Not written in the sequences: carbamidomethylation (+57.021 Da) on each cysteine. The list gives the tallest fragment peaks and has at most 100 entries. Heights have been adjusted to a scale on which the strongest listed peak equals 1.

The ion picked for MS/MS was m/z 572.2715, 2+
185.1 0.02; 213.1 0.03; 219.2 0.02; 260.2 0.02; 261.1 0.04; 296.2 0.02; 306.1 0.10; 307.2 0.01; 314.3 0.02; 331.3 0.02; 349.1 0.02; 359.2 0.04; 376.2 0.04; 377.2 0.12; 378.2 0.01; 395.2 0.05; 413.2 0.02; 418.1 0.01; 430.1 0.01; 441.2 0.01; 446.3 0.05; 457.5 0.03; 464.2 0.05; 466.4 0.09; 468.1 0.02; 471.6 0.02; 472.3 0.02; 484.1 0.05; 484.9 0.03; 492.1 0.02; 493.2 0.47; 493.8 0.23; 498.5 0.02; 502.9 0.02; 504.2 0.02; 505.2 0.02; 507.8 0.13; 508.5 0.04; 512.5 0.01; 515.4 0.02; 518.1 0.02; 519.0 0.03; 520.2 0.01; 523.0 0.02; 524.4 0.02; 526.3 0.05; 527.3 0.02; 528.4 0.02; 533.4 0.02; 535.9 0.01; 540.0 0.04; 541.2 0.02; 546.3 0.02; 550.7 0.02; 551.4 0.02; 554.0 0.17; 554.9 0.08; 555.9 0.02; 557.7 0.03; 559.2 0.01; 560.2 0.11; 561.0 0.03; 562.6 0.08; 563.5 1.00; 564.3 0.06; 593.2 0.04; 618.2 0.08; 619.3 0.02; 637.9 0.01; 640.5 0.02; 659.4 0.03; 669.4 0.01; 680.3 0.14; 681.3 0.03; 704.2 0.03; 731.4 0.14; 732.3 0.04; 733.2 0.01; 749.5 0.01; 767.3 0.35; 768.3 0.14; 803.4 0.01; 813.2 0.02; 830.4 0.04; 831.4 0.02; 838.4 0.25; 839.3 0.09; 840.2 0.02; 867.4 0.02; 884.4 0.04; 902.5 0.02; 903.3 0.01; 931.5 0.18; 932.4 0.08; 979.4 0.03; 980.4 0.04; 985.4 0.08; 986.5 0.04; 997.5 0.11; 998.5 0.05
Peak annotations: y2 +LK 260.2; y5 +M[Oxidation]DA 593.2; y6 +S 680.3; y7 +S 767.3; y8 +A 838.4; y9 +F 985.4; y9(2+) 493.2; b3 +SAF 306.1; b4 +A 377.2; b5 +S 464.2; b9 884.4; b10 +L 997.5; y3-17 314.3; b4-18 359.2; b10-18 979.4; prec-18(2+) 563.5; b4 isotope 378.2; y6 isotope 681.3; y7 isotope 768.3; y8 isotope 839.3; y9 isotope 986.5; b10 isotope 998.5
Interpretation: SAFASSM[Oxidation]DALK (0.99)
Elemental formula: C48H78N12O18S; Mass error: +0.6 ppm; Intensity explained: 52%; Cleavages seen: 7 of 10; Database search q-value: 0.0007; Neutral mass: 1142.528 Da; Order not shown by the fragments: S1-A2, M7-A9

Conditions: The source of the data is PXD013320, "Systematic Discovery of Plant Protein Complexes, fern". Species sampled: Ceratopteris richardii. Sample conditions: run type: fraction series; material: frond extract; extract: native extract, size exclusion chromatography. enzyme=trypsin. Mass spectrometer: Orbitrap Fusion. Low-resolution MS/MS; allow 0.5 m/z on fragment masses.